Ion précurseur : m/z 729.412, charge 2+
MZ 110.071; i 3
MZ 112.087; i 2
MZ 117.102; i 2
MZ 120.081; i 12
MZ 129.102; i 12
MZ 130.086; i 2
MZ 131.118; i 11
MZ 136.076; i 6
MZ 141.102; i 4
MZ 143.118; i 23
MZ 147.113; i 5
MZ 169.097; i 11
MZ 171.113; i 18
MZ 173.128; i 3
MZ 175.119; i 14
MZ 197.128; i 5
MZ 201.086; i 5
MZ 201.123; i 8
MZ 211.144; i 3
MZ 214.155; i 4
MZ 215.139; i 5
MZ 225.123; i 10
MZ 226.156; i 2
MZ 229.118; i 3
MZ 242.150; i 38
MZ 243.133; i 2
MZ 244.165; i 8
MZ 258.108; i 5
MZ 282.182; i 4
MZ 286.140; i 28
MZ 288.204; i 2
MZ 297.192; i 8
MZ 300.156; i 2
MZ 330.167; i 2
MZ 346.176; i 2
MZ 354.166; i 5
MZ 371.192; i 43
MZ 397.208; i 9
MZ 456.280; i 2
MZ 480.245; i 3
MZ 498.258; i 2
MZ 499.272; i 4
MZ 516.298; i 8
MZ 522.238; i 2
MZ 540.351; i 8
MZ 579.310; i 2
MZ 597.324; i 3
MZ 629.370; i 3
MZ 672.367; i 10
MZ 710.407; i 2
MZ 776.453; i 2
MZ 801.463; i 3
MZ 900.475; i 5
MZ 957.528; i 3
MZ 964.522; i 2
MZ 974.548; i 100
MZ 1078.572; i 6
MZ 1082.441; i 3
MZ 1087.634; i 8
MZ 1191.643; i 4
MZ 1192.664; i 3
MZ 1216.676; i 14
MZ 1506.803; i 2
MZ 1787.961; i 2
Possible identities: {"LQEIPTFLPIMR": "secure"}
Modifications: none | Molecular formula: C68H112N16O17S | Intensity explained: 53% | Bonds covered: 6 of 11 | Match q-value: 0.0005
Fragment matches:
974.548 → y8+
371.192 → b3+
242.150 → b2+
1216.676 → y10+
175.119 → y1+
120.081 → Imm-F
225.123 → b2-NH3+
1087.634 → y9+
516.298 → y4+
215.139 → int EI-CO
354.166 → b3-NH3+
258.108 → int QE
499.272 → y4-NH3+
214.155 → a2+
211.144 → int IP
957.528 → y8-NH3+
776.453 → y6+
346.176 → int PTF
243.133 → int EI
112.087 → Imm-R-NH3

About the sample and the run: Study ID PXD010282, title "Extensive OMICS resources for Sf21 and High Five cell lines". Organisms in this study: Spodoptera frugiperda and Trichoplusia ni. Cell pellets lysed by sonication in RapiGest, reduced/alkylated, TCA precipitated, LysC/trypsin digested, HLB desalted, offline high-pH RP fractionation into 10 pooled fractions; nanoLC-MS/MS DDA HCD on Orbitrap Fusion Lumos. Recorded for this sample: strain: Sf21; material: cells; extract: tryptic peptides, high pH reversed-phase prefractionated; method: MaxQuant Andromeda peak list, HCD FTMS. The protease used was trypsin. Peaks come from MaxQuant's processed lists, in which most multiply charged fragments are given as 1+.